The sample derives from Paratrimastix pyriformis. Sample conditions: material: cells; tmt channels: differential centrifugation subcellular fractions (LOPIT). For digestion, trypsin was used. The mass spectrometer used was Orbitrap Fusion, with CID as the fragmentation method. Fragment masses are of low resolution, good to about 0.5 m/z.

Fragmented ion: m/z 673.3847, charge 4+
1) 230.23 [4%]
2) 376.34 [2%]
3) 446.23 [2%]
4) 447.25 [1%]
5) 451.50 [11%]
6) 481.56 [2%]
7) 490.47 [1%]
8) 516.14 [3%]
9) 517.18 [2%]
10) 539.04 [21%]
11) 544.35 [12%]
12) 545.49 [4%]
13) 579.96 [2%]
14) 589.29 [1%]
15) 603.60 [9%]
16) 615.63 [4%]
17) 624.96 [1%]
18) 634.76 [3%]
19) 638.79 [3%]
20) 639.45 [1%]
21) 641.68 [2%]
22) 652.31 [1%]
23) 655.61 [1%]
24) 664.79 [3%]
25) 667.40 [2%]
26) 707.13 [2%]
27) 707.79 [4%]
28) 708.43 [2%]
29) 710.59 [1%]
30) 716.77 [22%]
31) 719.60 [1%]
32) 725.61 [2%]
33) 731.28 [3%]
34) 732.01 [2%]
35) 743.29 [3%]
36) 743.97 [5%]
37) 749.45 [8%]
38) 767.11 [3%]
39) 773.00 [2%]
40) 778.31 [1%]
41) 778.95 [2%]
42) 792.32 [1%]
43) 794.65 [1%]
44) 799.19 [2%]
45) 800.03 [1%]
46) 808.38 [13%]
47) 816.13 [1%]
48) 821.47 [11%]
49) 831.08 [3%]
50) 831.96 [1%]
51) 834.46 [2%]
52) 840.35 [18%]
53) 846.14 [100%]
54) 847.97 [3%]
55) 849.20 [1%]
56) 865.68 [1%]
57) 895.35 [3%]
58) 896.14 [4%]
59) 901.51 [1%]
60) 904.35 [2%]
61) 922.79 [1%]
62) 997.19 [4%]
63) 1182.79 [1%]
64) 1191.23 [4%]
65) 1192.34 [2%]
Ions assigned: y1 376.34, y3 544.35, y4++ 451.50, y7++ 615.63, y9++ 707.79, y11++ 808.38, b2 446.23, b5++ 481.56, b7++ 603.60, b8++ 638.79, b11++ 767.11, b12++ 831.08, b14+++ 716.77, b6++ or y11+++ 539.04, y3 isotope 545.49
Possible sequences:
1) (tmt)-SEASK(tmt)DEAGQAQEK(tmt)PAK(tmt) | near certain
Calculated mass: 2689.5058 Da | Error: +1.4 ppm | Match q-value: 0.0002 | Source protein: N-alpha-acetyltransferase 11 (PAPYR_2324, A0ABQ8US57) | Location: 192-208 | Species: Paratrimastix pyriformis | Measured neutral mass: 2689.510 Da | Order taken from the database: S1-E2, A3-K5, G9-Q10, P15-A16